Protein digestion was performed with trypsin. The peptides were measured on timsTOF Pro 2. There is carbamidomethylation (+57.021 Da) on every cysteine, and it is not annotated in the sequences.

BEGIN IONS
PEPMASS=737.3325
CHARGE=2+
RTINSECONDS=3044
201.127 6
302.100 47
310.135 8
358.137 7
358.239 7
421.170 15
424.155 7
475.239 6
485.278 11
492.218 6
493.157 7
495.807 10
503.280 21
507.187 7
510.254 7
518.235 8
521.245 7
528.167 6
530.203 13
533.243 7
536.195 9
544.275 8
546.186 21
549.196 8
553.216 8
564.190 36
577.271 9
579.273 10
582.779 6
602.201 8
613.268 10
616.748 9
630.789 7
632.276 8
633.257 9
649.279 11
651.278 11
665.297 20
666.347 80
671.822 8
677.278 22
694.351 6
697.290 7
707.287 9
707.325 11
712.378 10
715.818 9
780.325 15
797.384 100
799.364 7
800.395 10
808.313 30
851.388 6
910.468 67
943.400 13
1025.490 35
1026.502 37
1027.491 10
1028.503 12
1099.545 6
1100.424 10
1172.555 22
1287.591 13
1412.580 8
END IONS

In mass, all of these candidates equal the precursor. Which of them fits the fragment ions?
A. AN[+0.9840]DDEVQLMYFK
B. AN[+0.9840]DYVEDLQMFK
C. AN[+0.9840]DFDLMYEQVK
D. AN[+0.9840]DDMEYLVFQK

The answer is C. How many b and y ions does each candidate match? 3 for A, 4 for B, 12 for C and 3 for D.

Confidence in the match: strong
Labelled peaks: 503.280 is y4; 666.347 is y5 +Y; 797.384 is y6 +M; 910.468 is y7 +L; 1025.490 is y8 +D; 1172.555 is y9 +F; 1287.591 is y10 +D; 302.100 is b3 +AN[+0.9840]D; 564.190 is b5 +FD; 677.278 is b6 +L; 808.313 is b7 +M; 1100.424 is b9 +YE; 485.278 is y4-H2O; 546.186 is b5-H2O; 536.195 is a5; 649.279 is a6; 780.325 is a7; 421.170 is YEQ internal; 424.155 is MYE internal; 493.157 is N[+0.9840]DFD internal; 1026.502 is y8 iso1